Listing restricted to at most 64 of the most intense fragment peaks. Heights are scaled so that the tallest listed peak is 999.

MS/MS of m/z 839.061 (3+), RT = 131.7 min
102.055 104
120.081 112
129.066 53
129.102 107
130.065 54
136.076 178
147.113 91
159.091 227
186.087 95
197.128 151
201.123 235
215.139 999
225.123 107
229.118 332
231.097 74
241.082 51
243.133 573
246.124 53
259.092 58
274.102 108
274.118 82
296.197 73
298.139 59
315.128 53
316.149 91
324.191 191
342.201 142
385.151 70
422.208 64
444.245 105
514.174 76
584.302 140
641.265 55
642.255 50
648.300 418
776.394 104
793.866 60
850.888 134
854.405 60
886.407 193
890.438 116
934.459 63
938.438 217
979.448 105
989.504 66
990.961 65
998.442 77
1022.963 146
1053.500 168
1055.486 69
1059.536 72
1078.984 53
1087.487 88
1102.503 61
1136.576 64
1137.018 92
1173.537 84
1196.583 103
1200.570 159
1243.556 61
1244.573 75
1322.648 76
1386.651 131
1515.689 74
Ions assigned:
y1 +K 147.113
y3 +M(+15.99)Q 422.208
y5 +PE 648.300
y6 +K 776.394
y7 +N 890.438
y8 +Y 1053.500
y9 +F 1200.570
y10 +W 1386.651
y11 +E 1515.689
y12^2 +A 793.866
y13^2 +N 850.888
y14^2 +A 886.407
y15^2 +W 979.448
y16^2 +S 1022.963
y17^2 +T(+27.99) 1087.487
y18^2 +V 1137.018
b2 +EI 243.133
b3 +V 342.201
y1-H2O 129.102
y5-CH4SO 584.302
y8-CH4SO 989.504
y9-CH4SO 1136.576
y10-CH4SO 1322.648
y14-CH4SO^2 854.405
y16-CH4SO^2 990.961
y17-CH4SO^2 1055.486
b2-H2O 225.123
b3-H2O 324.191
a1 102.055
a2 215.139
AN internal 186.087
VT(+27.99)-CO internal 201.123
VT(+27.99) internal 229.118
SW-CO internal 246.124
SW internal 274.118
VT(+27.99)S-H2O internal 298.139
NAE internal 315.128
VT(+27.99)S internal 316.149
F immonium 120.081
Y immonium 136.076
W immonium 159.091
Candidates, best first:
  EIVT(+27.99)SWANAEWFYNKPEM(+15.99)QK, probability 85%
Calculated mass: 2514.1526 Da | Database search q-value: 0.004 | Neutral mass: 2514.161 Da

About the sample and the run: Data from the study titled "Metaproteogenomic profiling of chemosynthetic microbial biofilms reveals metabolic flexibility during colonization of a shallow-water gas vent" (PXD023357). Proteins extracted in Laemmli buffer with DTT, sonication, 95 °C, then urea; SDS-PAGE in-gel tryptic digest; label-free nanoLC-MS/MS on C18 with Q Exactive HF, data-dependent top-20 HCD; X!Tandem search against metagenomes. Recorded for this sample: organism: microbial mat metagenome (Epsilon- and Gammaproteobacteria); material: filamentous microbial biofilm; setting: shallow-water marine gas vent, about 3 m depth; extract: total protein, Laemmli buffer and urea, in-gel trypsin digest; method: label-free nanoLC-MS/MS, C18, Q Exactive HF, data-dependent acquisition. For digestion, trypsin was used.